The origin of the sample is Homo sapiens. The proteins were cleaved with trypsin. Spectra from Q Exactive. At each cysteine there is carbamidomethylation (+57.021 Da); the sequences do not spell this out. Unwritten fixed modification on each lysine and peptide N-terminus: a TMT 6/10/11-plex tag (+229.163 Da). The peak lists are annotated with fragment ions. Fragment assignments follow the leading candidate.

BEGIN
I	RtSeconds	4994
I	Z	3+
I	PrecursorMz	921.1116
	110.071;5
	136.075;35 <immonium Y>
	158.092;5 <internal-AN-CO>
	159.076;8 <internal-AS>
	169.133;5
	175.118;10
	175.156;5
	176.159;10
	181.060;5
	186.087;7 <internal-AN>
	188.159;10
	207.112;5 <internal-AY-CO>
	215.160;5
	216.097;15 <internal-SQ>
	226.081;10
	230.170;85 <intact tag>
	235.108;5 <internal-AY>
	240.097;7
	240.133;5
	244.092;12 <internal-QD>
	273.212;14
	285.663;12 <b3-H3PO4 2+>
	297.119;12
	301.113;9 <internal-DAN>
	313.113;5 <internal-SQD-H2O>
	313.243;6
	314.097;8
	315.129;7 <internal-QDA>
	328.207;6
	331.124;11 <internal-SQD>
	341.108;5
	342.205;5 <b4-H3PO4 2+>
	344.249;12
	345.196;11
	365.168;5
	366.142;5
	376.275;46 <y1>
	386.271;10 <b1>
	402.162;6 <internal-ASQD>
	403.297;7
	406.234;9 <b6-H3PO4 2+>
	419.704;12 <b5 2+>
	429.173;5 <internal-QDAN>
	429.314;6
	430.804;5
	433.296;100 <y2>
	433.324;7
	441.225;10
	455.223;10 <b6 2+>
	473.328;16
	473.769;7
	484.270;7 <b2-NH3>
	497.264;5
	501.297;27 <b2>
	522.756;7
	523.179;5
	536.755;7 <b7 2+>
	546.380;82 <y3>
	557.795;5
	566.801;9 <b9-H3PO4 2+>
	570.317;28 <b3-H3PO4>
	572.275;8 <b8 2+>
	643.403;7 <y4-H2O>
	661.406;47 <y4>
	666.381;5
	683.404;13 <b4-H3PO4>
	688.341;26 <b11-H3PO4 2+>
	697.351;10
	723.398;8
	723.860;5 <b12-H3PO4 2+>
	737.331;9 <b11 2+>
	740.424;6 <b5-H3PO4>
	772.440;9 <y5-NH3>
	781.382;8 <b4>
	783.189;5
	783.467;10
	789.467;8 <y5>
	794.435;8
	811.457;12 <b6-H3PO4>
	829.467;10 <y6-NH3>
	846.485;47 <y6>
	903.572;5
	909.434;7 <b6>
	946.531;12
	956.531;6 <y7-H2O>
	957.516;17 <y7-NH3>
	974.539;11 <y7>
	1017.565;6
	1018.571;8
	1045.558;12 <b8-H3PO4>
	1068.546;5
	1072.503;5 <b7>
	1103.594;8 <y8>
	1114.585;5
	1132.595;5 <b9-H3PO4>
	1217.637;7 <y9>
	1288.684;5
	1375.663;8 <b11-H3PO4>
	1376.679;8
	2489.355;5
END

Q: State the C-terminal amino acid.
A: Lysine, symbol K.

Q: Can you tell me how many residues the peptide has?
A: Length: 21 residues.

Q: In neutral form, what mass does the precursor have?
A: Result 2760.313 Da; calc: (m/z − 1.00728) × 3.

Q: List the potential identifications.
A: RDS[Phospho]LGAYASQDANEQGQDLGK
Chance of being right: 99%
Close rivals: none